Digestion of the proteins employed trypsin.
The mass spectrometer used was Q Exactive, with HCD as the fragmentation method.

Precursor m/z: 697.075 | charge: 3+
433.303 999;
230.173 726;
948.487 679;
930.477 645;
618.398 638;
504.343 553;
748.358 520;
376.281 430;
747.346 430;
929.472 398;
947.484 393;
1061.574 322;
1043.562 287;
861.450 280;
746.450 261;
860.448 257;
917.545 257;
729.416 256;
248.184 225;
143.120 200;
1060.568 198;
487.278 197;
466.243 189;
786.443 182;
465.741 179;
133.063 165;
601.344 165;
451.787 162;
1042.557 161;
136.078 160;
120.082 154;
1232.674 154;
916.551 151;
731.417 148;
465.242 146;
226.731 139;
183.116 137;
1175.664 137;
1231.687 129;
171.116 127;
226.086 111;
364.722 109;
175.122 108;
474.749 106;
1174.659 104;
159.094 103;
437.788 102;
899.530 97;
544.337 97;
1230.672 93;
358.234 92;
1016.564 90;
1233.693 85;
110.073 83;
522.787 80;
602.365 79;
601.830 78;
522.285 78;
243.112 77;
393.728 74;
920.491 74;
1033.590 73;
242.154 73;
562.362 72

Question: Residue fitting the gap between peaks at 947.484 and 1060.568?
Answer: For a gap of 113.084, the match is leucine or isoleucine (L/I), with residue mass 113.084.

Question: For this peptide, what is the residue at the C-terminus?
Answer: That is lysine (K).

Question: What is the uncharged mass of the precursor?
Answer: Taking the proton mass 1.00728 off the m/z and then multiplying by 3 gives 2088.203 Da.

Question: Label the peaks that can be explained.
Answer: {"143.120": "IG-28 internal", "171.116": "IG internal", "230.173": "cleaved tag", "242.154": "LQ internal", "243.112": "QN internal", "358.234": "b1", "376.281": "y1", "433.303": "y2", "487.278": "b2", "504.343": "y3", "618.398": "y4", "729.416": "y5-17", "746.450": "y5", "860.448": "b5", "861.450": "b5 M+1", "899.530": "y7-17", "916.551": "y7", "929.472": "b6-18", "947.484": "b6", "1042.557": "b7-18", "1043.562": "b7-17", "1060.568": "b7", "1230.672": "b9", "1231.687": "b9 M+1", "1232.674": "b9 M+2", "1233.693": "b9 M+3"}

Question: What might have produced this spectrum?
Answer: [TMT6plex]-QEMELSLIGLQNAGK[TMT6plex] - secure

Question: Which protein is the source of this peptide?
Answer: ADP-ribosylation factor-like protein 8a (ARL8A, Q8VY57), residues 18 to 32; number of other genes with the same peptide: 1.

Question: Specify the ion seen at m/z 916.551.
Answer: For m/z 916.551, the assignment is y7: the last 7 residues (GLQNAGK), charge 1+.